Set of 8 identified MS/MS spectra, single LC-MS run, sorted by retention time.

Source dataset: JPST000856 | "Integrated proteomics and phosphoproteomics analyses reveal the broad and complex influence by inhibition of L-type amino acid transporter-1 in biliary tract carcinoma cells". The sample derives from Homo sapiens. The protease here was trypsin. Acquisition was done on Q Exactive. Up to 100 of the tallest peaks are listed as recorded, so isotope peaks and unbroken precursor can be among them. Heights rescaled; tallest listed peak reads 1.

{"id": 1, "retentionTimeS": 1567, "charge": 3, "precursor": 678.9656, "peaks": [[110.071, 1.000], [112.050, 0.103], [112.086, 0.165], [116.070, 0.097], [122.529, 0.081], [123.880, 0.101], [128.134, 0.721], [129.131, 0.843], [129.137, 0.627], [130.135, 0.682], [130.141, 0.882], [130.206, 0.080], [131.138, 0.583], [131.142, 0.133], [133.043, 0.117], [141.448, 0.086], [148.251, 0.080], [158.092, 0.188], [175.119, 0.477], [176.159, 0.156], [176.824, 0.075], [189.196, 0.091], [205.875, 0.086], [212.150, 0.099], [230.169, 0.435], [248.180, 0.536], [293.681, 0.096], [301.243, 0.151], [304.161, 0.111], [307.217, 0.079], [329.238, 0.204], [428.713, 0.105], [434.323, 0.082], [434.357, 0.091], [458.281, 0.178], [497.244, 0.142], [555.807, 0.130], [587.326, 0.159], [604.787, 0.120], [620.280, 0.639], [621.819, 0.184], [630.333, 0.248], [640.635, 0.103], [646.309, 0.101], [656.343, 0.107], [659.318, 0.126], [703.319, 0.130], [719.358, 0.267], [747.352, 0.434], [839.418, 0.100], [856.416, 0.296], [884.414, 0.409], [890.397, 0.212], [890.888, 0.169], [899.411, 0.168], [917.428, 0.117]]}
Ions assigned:
175.119: y1+
620.280: y5+
329.238: b1+
458.281: b2+
587.326: b3+
747.352: b4+
884.414: b5+
158.092: y1-NH3+
703.319: y6-H3PO4+
659.318: b9-H3PO4++
301.243: a1+
719.358: a4+
856.416: a5+
646.309: precursor-H3PO4+++
110.071: immonium H
112.086: immonium R-NH3
133.043: immonium C(cam)
230.169: whole tag
128.134: reporter
129.131: reporter
129.137: reporter
130.135: reporter
130.141: reporter
131.138: reporter
131.142: reporter
Shortlist:
  (+229.16)-VEEC(+57.02)HHGRT(+79.97)PTC(+57.02)SR | 0.99
From protein: Protein ITPRID2 (ITPRID2, P28290)

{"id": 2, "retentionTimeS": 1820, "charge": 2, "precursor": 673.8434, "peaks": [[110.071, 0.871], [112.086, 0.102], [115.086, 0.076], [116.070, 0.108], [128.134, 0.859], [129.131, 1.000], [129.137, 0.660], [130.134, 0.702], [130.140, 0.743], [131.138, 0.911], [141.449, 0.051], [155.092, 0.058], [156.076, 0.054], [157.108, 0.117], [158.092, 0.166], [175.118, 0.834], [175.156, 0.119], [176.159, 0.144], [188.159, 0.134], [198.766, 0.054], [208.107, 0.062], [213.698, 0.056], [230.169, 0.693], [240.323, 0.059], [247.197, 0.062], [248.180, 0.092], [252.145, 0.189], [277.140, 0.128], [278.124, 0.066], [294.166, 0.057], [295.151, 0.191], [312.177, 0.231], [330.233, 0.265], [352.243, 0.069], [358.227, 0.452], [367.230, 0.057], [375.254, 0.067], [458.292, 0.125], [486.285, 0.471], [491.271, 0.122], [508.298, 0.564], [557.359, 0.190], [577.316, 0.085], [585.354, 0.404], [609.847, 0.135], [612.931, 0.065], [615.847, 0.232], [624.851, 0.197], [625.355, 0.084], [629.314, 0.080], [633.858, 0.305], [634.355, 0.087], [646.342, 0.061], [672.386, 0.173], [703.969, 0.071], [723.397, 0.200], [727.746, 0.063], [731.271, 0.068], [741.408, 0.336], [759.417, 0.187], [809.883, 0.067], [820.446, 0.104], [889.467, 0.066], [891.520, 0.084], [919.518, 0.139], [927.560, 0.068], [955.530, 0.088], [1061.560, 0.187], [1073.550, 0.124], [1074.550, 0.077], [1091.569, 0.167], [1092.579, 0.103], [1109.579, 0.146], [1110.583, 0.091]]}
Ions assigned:
175.118: y1+
312.177: y2+
508.298: y4+
358.227: b1+
486.285: b2+
585.354: b3+
157.108: y1-H2O+
158.092: y1-NH3+
294.166: y2-H2O+
295.151: y2-NH3+
491.271: y4-NH3+
577.316: y5-H3PO4+
741.408: b5-H3PO4+
330.233: a1+
458.292: a2+
557.359: a3+
624.851: precursor-H3PO4++
110.071: immonium H
112.086: immonium R-NH3
230.169: whole tag
128.134: reporter
129.131: reporter
129.137: reporter
130.134: reporter
130.140: reporter
131.138: reporter
625.355: precursor-H3PO4++ M+1
Shortlist:
  (+229.16)-QQVSS(+79.97)PVHR | 0.98
From protein: Zinc finger protein with KRAB and SCAN domains 2 (ZKSCAN2, Q63HK3)

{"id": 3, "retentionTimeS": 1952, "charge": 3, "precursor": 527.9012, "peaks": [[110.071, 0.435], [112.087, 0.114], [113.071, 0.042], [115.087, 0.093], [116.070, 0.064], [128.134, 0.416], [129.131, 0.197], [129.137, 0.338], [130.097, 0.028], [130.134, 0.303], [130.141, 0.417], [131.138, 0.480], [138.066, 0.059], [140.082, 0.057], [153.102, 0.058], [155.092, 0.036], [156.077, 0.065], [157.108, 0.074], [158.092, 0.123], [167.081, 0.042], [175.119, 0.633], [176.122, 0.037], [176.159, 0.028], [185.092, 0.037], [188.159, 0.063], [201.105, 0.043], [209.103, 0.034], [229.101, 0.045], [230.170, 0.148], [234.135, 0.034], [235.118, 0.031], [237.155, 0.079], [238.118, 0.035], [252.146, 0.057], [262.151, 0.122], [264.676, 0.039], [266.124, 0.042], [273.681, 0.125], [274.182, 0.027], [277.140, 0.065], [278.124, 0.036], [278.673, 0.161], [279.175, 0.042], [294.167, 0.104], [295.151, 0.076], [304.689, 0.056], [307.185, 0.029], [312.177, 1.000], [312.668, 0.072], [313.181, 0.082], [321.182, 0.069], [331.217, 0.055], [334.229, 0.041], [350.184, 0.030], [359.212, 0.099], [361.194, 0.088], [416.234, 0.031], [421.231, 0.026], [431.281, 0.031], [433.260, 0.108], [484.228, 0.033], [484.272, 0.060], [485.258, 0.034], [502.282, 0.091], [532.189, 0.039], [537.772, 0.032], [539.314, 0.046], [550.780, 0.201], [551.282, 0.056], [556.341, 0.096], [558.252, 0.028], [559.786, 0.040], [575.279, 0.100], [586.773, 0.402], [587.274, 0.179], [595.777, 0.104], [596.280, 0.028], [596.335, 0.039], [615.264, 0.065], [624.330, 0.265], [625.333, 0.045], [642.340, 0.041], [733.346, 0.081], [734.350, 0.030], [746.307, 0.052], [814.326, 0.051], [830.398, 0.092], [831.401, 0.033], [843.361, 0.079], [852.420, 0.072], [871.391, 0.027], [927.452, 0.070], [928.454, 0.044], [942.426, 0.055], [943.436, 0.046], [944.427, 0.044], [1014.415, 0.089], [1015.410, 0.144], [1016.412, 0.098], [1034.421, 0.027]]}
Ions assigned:
175.119: y1+
312.177: y2+
484.228: y4+
615.264: y5+
746.307: y6+
843.361: y7+
359.212: b1+
416.234: b2+
157.108: y1-H2O+
158.092: y1-NH3+
294.167: y2-H2O+
295.151: y2-NH3+
485.258: b3-H3PO4+
321.182: b4-H3PO4++
586.773: b9-H3PO4++
331.217: a1+
532.189: int(PMMGD)
110.071: immonium H
112.087: immonium R-NH3
230.170: whole tag
128.134: reporter
129.131: reporter
129.137: reporter
130.134: reporter
130.141: reporter
131.138: reporter
176.122: y1+ M+1
313.181: y2+ M+1
587.274: b9-H3PO4++ M+1
Shortlist:
  (+229.16)-EGS(+79.97)RPMMGDHR | 0.99
From protein: Scaffold attachment factor B2 (SAFB2, Q14151)

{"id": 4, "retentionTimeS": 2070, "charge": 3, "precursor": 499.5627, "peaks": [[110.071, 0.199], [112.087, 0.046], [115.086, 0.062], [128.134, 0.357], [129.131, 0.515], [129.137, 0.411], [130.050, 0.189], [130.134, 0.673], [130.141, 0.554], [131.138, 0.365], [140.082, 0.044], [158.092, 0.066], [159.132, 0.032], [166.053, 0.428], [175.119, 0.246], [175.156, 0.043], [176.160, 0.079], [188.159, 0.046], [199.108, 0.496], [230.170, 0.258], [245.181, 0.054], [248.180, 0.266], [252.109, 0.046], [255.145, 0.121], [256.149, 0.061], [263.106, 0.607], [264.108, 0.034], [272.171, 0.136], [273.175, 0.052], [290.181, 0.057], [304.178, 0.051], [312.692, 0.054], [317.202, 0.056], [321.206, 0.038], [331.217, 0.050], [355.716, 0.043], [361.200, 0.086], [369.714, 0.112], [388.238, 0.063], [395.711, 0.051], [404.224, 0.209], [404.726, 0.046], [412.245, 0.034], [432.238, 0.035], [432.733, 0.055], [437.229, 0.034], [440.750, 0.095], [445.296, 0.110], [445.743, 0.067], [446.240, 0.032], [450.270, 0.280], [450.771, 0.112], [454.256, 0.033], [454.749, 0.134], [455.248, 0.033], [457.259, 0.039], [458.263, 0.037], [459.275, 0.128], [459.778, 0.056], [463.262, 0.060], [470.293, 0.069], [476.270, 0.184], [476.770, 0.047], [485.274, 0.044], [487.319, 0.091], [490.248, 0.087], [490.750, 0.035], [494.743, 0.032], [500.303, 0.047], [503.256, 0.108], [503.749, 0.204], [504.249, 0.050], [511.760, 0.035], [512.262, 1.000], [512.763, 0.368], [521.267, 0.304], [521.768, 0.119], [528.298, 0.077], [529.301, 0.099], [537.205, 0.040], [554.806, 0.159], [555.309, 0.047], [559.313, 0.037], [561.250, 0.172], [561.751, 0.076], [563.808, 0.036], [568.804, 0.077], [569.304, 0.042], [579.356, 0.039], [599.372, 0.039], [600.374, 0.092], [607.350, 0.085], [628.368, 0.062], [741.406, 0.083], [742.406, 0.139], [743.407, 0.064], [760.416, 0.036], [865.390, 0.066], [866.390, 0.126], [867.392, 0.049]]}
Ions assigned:
166.053: y1+
263.106: y2+
331.217: b1+
487.319: b2+
312.692: b3++
369.714: b4++
561.250: b7++
199.108: y2-CH4SO+
470.293: b2-NH3+
607.350: b3-NH3+
304.178: b3-NH3++
361.200: b4-NH3++
404.224: b5-H3PO4++
454.749: b6-H3PO4++
512.262: b7-H3PO4++
568.804: b8-H3PO4++
110.071: immonium H
112.087: immonium R-NH3
230.170: whole tag
128.134: reporter
129.131: reporter
129.137: reporter
130.134: reporter
130.141: reporter
131.138: reporter
264.108: y2+ M+1
404.726: b5-H3PO4++ M+1
455.248: b6-H3PO4++ M+1
512.763: b7-H3PO4++ M+1
561.751: b7++ M+1
569.304: b8-H3PO4++ M+1
Shortlist:
  (+229.16)-TRHNS(+79.97)TDLPM(+15.99) | 0.90
  (+229.16)-TRHNST(+79.97)DLPM(+15.99) | 0.05
Same sequence; the site is what is uncertain.
From protein: Fibroblast growth factor receptor substrate 2 (FRS2, Q8WU20)

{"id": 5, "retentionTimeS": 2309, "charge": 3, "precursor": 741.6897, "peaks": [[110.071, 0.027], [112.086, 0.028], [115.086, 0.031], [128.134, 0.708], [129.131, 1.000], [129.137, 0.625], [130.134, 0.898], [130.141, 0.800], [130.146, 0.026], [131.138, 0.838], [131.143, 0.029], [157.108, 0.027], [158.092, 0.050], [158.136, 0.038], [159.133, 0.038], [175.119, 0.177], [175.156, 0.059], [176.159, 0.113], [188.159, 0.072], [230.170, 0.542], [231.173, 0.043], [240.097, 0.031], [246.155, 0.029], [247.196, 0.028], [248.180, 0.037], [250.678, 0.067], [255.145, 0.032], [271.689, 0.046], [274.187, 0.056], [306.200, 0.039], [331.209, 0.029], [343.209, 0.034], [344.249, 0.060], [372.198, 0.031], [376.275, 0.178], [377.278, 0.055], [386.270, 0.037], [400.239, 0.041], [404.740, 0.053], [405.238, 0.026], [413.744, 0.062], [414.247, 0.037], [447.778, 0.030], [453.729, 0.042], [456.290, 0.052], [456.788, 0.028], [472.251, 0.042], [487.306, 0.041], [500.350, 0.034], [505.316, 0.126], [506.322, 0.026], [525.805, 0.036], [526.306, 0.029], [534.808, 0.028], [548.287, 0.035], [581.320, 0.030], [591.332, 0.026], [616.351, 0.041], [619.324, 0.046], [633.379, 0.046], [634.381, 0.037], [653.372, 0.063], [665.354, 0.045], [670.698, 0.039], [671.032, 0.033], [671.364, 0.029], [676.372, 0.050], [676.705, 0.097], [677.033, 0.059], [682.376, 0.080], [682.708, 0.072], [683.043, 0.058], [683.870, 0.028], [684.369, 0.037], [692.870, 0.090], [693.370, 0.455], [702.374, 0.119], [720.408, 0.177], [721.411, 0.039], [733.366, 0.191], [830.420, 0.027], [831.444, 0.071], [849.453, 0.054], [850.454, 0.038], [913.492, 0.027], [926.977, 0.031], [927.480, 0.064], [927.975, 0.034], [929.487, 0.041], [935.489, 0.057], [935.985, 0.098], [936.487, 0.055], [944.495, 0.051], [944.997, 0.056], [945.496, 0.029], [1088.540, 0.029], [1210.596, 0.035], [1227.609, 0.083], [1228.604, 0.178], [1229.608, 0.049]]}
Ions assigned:
376.275: y1+
505.316: y2+
633.379: y3+
720.408: y4+
849.453: y5+
386.270: b1+
271.689: b2++
487.306: y2-H2O+
616.351: y3-NH3+
831.444: y5-H2O+
1088.540: y7-H2O+
306.200: b3-H3PO4++
453.729: b5-H3PO4++
112.086: immonium R-NH3
230.170: whole tag
128.134: reporter
129.131: reporter
129.137: reporter
130.134: reporter
130.141: reporter
130.146: reporter
131.138: reporter
131.143: reporter
231.173: whole tag M+1
377.278: y1+ M+1
506.322: y2+ M+1
634.381: y3+ M+1
721.411: y4+ M+1
850.454: y5+ M+1
Shortlist:
  (+229.16)-RRS(+79.97)QS(+79.97)IEQESQEK(+229.16) | 0.95
  (+229.16)-RRS(+79.97)QSIEQES(+79.97)QEK(+229.16) | 0.05
Same sequence; the site is what is uncertain.
From protein: Pre-mRNA-splicing factor 38B (PRPF38B, Q5VTL8)

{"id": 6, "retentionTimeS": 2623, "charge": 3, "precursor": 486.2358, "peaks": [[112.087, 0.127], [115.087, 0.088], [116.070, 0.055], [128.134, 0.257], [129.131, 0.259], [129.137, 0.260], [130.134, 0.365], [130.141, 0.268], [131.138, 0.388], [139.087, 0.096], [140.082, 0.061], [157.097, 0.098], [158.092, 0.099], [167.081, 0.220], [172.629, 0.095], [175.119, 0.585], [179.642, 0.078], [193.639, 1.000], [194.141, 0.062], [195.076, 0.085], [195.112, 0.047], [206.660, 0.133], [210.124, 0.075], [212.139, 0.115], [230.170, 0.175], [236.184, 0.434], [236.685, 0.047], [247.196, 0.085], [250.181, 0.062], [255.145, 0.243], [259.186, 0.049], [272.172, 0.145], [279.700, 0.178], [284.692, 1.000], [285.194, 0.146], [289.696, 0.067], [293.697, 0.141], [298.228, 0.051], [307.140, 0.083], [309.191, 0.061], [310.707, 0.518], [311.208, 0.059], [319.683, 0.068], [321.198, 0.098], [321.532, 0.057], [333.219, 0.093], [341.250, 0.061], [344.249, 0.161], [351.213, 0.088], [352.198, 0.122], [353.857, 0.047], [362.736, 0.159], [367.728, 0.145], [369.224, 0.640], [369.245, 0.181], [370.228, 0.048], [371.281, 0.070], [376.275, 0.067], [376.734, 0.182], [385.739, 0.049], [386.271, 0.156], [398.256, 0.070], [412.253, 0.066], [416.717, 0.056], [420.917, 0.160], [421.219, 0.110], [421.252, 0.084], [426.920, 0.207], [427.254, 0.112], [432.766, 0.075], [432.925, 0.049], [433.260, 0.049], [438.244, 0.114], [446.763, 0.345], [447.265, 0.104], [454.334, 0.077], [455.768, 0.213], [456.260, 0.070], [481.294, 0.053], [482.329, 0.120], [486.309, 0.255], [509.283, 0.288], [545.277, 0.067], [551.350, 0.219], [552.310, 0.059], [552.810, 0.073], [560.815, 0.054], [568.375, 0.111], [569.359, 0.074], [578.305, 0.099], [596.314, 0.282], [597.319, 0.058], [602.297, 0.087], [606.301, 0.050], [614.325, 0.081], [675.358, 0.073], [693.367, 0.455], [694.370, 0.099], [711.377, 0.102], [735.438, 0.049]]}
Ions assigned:
175.119: y1+
272.172: y2+
369.224: y3+
386.271: b1+
193.639: b1++
250.181: b2++
158.092: y1-NH3+
255.145: y2-NH3+
351.213: y3-H2O+
352.198: y3-NH3+
438.244: y4-H3PO4+
509.283: y5-H3PO4+
596.314: y6-H3PO4+
693.367: y7-H3PO4+
482.329: b2-NH3+
568.375: b3-H3PO4+
284.692: b3-H3PO4++
333.219: b4-H3PO4++
376.734: b5-H3PO4++
416.717: b5-H2O++
412.253: b6-H3PO4++
195.112: int(PP)
112.087: immonium R-NH3
230.170: whole tag
128.134: reporter
129.131: reporter
129.137: reporter
130.134: reporter
130.141: reporter
131.138: reporter
194.141: b1++ M+1
285.194: b3-H3PO4++ M+1
370.228: y3+ M+1
597.319: y6-H3PO4+ M+1
694.370: y7-H3PO4+ M+1
Shortlist:
  (+229.16)-RLS(+79.97)PSAS(+79.97)PPR | 0.90
  (+229.16)-RLS(+79.97)PS(+79.97)ASPPR | 0.05
Same sequence; the site is what is uncertain.
From protein: Serine/arginine repetitive matrix protein 1 (SRRM1, Q8IYB3)

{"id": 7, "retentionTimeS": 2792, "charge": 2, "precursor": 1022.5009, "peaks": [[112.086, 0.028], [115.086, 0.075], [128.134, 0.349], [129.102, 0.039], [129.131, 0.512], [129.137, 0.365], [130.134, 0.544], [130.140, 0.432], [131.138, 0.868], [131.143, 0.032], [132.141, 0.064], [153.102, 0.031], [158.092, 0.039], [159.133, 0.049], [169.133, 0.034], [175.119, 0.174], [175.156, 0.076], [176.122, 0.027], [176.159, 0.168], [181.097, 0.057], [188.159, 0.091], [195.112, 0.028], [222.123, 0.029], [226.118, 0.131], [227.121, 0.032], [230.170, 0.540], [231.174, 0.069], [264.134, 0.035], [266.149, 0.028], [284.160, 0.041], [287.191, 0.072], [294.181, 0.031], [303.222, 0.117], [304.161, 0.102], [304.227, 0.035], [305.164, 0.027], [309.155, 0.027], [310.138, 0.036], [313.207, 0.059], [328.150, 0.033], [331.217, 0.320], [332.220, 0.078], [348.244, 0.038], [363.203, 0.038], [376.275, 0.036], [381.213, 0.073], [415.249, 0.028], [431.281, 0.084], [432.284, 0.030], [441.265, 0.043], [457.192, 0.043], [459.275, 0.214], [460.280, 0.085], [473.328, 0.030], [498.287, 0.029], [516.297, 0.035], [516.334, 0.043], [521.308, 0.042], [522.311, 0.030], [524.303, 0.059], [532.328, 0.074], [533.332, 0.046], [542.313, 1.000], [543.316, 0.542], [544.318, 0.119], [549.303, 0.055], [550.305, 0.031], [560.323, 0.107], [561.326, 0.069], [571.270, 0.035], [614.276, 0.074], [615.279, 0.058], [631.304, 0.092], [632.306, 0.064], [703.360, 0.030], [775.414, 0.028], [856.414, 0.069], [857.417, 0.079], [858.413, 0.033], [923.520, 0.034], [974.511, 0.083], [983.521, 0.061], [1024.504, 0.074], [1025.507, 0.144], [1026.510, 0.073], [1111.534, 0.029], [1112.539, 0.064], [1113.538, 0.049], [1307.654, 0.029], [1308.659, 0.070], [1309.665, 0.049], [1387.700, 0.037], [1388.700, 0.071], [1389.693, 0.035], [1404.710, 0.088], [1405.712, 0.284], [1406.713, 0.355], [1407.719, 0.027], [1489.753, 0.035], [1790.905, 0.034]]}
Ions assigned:
175.119: y1+
304.161: y2+
631.304: y5+
856.414: y7+
1024.504: y9+
1111.534: y10+
1307.654: y12+
1404.710: y13+
331.217: b1+
459.275: b2+
158.092: y1-NH3+
614.276: y5-NH3+
441.265: b2-H2O+
542.313: b3-H3PO4+
303.222: a1+
431.281: a2+
266.149: int(PAP)
284.160: int(PVS)
294.181: int(PPV)
310.138: int(PTE-H2O)
328.150: int(PTE)
381.213: int(PPVS)
457.192: int(PTEE)
549.303: int(PPVSPA)
112.086: immonium R-NH3
230.170: whole tag
128.134: reporter
129.131: reporter
129.137: reporter
130.134: reporter
130.140: reporter
131.138: reporter
131.143: reporter
132.141: reporter M+1
176.122: y1+ M+1
231.174: whole tag M+1
304.227: a1+ M+1
305.164: y2+ M+1
332.220: b1+ M+1
432.284: a2+ M+1
460.280: b2+ M+1
543.316: b3-H3PO4+ M+1
544.318: b3-H3PO4+ M+2
550.305: int(PPVSPA) M+1
615.279: y5-NH3+ M+1
632.306: y5+ M+1
Shortlist:
  (+229.16)-TQT(+79.97)PPVSPAPQPTEER | 0.99
From protein: Src substrate cortactin (CTTN, Q14247)

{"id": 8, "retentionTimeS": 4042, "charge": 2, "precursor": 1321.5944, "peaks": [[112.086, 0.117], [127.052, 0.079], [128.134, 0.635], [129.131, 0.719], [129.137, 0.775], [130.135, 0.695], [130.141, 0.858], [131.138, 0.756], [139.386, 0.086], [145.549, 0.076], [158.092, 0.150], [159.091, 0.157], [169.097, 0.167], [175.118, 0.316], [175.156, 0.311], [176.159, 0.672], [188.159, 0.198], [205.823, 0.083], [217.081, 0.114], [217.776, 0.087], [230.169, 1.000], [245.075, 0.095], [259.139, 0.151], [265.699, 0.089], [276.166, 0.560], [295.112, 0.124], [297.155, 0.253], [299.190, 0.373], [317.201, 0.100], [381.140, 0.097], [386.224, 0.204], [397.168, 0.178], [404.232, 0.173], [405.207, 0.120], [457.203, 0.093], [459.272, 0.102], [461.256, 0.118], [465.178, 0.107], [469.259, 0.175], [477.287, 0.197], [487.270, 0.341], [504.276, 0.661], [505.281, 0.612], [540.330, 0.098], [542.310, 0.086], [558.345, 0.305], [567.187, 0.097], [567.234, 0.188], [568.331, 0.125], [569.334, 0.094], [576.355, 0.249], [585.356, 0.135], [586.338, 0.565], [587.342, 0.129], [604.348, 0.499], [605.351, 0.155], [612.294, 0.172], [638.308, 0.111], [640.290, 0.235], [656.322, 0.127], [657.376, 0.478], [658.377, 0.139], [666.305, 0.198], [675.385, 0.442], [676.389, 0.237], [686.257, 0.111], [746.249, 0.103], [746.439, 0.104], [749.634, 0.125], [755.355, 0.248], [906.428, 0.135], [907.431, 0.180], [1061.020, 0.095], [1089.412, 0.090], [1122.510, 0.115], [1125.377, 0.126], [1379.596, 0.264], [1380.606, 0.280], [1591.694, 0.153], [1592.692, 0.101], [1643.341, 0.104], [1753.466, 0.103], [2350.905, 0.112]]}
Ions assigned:
175.118: y1+
276.166: y2+
405.207: y3+
504.276: y4+
906.428: y7+
1122.510: y9+
1379.596: y12+
1591.694: y14+
397.168: b1+
755.355: b5+
158.092: y1-NH3+
259.139: y2-NH3+
386.224: b2-H3PO4+
487.270: b3-H3PO4+
567.234: b3-H2O+
586.338: b4-H3PO4+
666.305: b4-H2O+
657.376: b5-H3PO4+
297.155: int(PAQ)
112.086: immonium R-NH3
159.091: immonium W
230.169: whole tag
128.134: reporter
129.131: reporter
129.137: reporter
130.135: reporter
130.141: reporter
131.138: reporter
587.342: b4-H3PO4+ M+1
658.377: b5-H3PO4+ M+1
1380.606: y12+ M+1
1592.692: y14+ M+1
Shortlist:
  (+229.16)-S(+79.97)STVAPAQPDGAESEWTDVETR | 0.95
From protein: Kinesin-like protein KIF23 (KIF23, Q02241)